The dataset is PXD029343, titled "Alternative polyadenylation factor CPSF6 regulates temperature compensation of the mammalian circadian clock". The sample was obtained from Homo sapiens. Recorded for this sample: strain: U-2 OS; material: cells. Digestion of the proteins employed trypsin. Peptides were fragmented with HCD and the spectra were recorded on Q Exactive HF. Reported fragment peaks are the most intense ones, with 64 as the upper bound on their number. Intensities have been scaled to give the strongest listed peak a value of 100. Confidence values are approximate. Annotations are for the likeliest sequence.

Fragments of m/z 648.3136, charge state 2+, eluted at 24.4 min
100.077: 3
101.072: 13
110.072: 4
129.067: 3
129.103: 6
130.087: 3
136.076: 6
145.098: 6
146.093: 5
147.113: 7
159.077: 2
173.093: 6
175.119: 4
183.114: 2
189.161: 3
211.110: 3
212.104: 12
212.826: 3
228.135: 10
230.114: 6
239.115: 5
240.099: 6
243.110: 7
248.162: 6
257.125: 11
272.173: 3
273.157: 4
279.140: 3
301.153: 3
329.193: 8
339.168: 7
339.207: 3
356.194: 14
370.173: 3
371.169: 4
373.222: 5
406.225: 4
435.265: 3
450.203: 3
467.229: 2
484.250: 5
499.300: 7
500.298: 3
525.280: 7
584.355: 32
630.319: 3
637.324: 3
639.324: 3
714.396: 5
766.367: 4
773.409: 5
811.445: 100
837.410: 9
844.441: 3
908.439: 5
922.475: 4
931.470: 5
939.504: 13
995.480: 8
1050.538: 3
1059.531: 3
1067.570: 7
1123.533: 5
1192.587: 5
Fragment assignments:
147.113: y1 +K
248.162: y2 +T
637.324: y5 +M[Oxidation]IE
766.367: y6 +E
837.410: y7 +A
908.439: y8 +A
995.480: y9 +S
1123.533: y11 +GA
173.093: b2 +AT
230.114: b3 +G
301.153: b4 +A
129.103: y1-H2O
130.087: y1-NH3
773.409: y7-CH4SO
844.441: y8-CH4SO
931.470: y9-CH4SO
1059.531: y11-CH4SO
212.104: b3-H2O
370.173: b5-H2O
145.098: a2
273.157: a4
Peptide: ATGASAAEM[Oxidation]IETK - confident
Molecular formula: C52H90N14O22S
Protein match: Ankyrin repeat and SAM domain-containing protein 1A (ANKS1A, Q92625)
Location: 1073-1085
Measured neutral mass: 1294.613 Da
Looks chimeric with: LNQQPSQGLGPR/2 at m/z 647.85, with y1 175.119, b2 228.135, y2 272.173, y3 329.193, b3 356.194, b4 484.250, y5 499.300, y7 714.396, y8 811.445, y9 939.504, y10 1067.570